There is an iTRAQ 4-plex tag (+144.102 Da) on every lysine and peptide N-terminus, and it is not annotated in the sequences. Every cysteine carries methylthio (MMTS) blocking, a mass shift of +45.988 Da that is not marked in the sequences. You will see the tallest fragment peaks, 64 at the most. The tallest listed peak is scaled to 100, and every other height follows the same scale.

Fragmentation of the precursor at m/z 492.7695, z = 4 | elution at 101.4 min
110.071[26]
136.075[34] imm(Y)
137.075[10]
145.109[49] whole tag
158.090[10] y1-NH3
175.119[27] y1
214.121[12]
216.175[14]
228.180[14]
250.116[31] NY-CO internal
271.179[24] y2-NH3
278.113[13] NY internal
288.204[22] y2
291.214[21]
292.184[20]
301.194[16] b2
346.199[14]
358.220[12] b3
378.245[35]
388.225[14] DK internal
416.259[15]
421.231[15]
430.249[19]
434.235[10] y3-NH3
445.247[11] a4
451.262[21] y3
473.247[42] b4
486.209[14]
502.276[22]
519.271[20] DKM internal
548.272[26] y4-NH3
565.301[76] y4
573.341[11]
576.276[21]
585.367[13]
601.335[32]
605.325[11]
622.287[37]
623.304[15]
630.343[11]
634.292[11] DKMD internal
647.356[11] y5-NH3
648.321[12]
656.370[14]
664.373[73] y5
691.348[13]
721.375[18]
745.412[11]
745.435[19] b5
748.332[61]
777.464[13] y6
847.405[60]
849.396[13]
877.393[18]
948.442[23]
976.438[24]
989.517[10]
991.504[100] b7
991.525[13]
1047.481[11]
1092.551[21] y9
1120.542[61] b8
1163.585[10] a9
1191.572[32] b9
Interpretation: VGGDKMDEAIVNYIR (near certain, 99%)
Mods: only the fixed ones | Calculated mass: 1967.0390 Da | Mass error: +5.0 ppm | Intensity explained: 54% | From protein: Cell shape-determining protein MreB (mreB, A0A2W1KDQ0) | Position in protein: 190-204 | Protein's organism: Acidithiobacillus ferrooxidans | Precursor neutral mass: 1967.049 Da

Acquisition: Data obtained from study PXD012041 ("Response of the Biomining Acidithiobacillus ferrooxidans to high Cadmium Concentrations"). Derived from Acidithiobacillus ferrooxidans ATCC 53993. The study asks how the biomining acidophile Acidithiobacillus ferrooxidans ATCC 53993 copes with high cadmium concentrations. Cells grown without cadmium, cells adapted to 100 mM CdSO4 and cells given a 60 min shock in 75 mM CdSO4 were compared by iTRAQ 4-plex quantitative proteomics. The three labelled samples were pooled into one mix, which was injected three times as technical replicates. Conditions of this sample: strain: ATCC 53993; material: cells; itraq mix: control (114), adapted to 100 mM CdSO4 (115), 60 min shock in 75 mM CdSO4 (116). Enzymatic digestion was performed using trypsin. Data acquired on TripleTOF 5600.